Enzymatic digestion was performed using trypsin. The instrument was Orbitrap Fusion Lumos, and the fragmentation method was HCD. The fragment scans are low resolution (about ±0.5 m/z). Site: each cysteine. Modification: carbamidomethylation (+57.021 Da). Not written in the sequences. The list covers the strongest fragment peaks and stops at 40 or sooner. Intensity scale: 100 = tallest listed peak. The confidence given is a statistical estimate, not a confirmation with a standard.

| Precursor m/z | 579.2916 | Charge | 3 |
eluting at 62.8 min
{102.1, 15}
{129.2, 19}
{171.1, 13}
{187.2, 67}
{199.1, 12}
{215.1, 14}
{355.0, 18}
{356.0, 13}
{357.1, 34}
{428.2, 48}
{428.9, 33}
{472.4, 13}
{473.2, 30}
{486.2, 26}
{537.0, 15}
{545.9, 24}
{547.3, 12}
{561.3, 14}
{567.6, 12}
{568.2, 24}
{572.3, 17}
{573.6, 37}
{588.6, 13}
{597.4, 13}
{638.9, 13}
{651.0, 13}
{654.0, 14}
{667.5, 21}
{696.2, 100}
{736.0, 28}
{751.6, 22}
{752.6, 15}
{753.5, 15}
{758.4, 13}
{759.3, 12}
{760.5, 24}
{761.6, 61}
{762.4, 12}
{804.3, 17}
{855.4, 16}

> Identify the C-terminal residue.
Lysine (K).

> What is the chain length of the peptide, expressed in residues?
Residue count: 16.

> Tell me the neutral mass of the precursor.
1734.853 Da, found by subtracting 1.00728 from the m/z and multiplying the difference by 3.

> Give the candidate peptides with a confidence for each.
ESEGGWFIDKTPGGKK
How sure: 99%
Runners-up: nothing close

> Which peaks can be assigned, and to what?
486.2	y5
472.4	y9++
545.9	y10++ +F
638.9	y11++ +W
667.5	y12++ +G
696.2	y13++ +G
760.5	y14++ +E
804.3	y15++ +S
129.2	y1-H2O
199.1	b2-H2O
102.1	a1
573.6	prec-H2O+++

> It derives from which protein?
Nuclear valosin-containing protein-like (Nvl, Q9DBY8), residues 167 to 182.

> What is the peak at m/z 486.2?
m/z 486.2 represents y5, namely the last 5 residues (PGGKK), charge 1+.

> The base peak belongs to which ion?
The m/z 696.2 peak is y13++, meaning the last 13 residues (GGWFIDKTPGGKK), charge 2+.

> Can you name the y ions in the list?
y5, y9, y10, y11, y12, y13, y14 and y15.